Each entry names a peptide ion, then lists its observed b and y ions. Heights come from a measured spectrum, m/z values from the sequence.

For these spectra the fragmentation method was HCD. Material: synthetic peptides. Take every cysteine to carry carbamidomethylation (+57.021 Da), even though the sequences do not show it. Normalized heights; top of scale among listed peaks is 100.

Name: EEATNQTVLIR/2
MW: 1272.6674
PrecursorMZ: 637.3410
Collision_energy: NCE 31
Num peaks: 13
175.119 66 y1
259.092 18 b2
288.203 100 y2
330.130 6 b3
401.287 35 y3
500.355 17 y4
601.403 43 y5
729.462 32 y6
843.505 45 y7
944.552 37 y8
986.479 85 b9
1015.589 34 y9
1099.563 16 b10

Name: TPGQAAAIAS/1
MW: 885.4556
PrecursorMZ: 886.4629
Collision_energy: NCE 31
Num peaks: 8
199.108 16 b2
256.129 10 b3
384.188 70 b4
455.225 48 b5
526.262 52 b6
597.299 100 b7
710.383 54 b8
781.420 16 b9

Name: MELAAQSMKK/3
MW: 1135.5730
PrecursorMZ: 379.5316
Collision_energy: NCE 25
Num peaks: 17
147.113 48 y1
247.144 3 y4^2
261.090 65 b2
275.208 22 y2
311.173 7 y5^2
346.692 35 y6^2
374.174 10 b3
382.210 72 y7^2
406.248 15 y3
438.752 100 y8^2
445.212 10 b4
493.280 75 y4
503.273 48 y9^2
516.249 7 b5
621.339 35 y5
692.376 95 y6
763.413 90 y7

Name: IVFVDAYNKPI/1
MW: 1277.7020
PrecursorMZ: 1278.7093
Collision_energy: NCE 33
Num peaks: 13
213.160 100 b2
229.155 60 y2
357.250 29 y3
360.228 89 b3
459.297 12 b4
471.293 8 y4
574.324 28 b5
634.356 7 y5
645.361 42 b6
705.393 5 y6
808.424 11 b7
820.420 4 y7
1147.615 4 b10

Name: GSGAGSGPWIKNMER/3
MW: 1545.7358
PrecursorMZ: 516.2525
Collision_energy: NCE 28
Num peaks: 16
145.061 13 b2
175.119 4 y1
202.082 6 b3
273.119 6 b4
339.174 3 y5^2
435.202 1 y3
537.282 10 y8^2
549.245 7 y4
565.792 18 y9^2
609.308 18 y10^2
637.819 100 y11^2
673.338 24 y12^2
677.340 10 y5
701.848 58 y13^2
790.424 3 y6
1073.556 1 y8

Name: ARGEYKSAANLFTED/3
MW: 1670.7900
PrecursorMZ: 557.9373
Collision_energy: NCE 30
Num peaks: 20
134.045 100 y1
263.087 24 y2
353.188 1 b6^2
364.135 20 y3
396.704 3 b7^2
414.210 16 b4
432.222 5 b8^2
467.741 5 b9^2
511.203 3 y4
524.762 37 b10^2
577.273 26 b5
581.304 70 b11^2
654.838 35 b12^2
705.368 38 b6
769.884 13 b14^2
792.400 6 b7
863.437 4 b8
934.474 5 b9
1048.517 4 b10
1161.601 2 b11

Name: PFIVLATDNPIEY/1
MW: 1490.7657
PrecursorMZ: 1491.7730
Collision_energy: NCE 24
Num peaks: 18
245.128 1 b2
358.213 7 b3
457.281 12 b4
521.261 14 y4
570.365 18 b5
635.304 8 y5
641.402 36 b6
742.450 20 b7
851.378 11 y7
857.477 52 b8
922.415 20 y8
971.520 100 b9
1035.499 14 y9
1068.572 12 b10
1134.568 6 y10
1181.656 36 b11
1247.652 2 y11
1310.699 80 b12

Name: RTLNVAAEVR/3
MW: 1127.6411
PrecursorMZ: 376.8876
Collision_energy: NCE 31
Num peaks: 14
175.119 19 y1
237.637 1 y4^2
243.145 3 b4^2
258.156 10 b2
274.187 43 y2
371.240 25 b3
403.230 19 y3
474.267 78 y4
485.283 100 b4
545.304 49 y5
584.352 36 b5
644.373 4 y6
655.389 4 b6
726.426 1 b7

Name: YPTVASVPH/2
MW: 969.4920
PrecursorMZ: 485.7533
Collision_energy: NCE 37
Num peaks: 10
156.077 35 y1
253.130 100 y2
261.123 7 b2
352.198 3 y3
362.171 3 b3
404.222 5 y8^2
439.230 5 y4
510.267 11 y5
609.336 7 y6
710.383 6 y7

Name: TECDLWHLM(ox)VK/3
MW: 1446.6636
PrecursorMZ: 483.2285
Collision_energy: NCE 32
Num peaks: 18
147.113 46 y1
231.098 55 b2
246.181 29 y2
322.183 19 y5^2
391.128 3 b3
393.217 36 y3
415.223 26 y6^2
471.692 1 b7^2
471.765 24 y7^2
506.155 5 b4
506.301 54 y4
529.279 28 y8^2
609.294 100 y9^2
643.360 84 y5
673.815 20 y10^2
829.439 43 y6
942.523 13 y7
1057.550 10 y8

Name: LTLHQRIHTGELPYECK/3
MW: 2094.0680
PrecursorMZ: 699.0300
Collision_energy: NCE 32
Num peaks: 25
147.113 24 y1
215.139 18 b2
307.143 94 y2
348.655 6 y5^2
436.186 11 y3
500.296 31 b8^2
550.820 7 b9^2
579.331 9 b10^2
593.341 7 b5
643.852 93 b11^2
696.302 77 y5
700.394 100 b12^2
748.920 9 b13^2
749.442 21 b6
809.386 20 y6
815.904 27 y13^2
830.452 29 b14^2
862.526 9 b7
884.433 50 y14^2
894.973 27 b15^2
940.975 30 y15^2
995.450 24 y8
1096.498 22 y9
1286.696 7 b11
1399.781 9 b12

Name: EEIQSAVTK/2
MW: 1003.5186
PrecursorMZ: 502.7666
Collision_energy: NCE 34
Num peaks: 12
147.113 20 y1
248.160 65 y2
259.092 41 b2
317.182 3 y6^2
347.229 23 y3
372.177 2 b3
373.724 7 y7^2
418.266 20 y4
505.298 100 y5
633.357 79 y6
746.441 44 y7
875.483 3 y8

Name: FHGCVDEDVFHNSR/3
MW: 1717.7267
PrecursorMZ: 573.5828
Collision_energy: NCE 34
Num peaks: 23
175.119 25 y1
257.130 50 y4^2
262.151 19 y2
285.135 100 b2
330.664 24 y5^2
342.156 15 b3
376.194 52 y3
380.198 6 y6^2
502.187 5 b4
513.253 84 y4
559.747 4 y9^2
601.255 6 b5
660.321 91 y5
689.296 4 y11^2
716.282 5 b6
717.807 12 y12^2
759.390 33 y6
874.417 22 y7
960.352 23 b8
1003.459 20 y8
1059.420 12 b9
1118.486 35 y9
1217.555 15 y10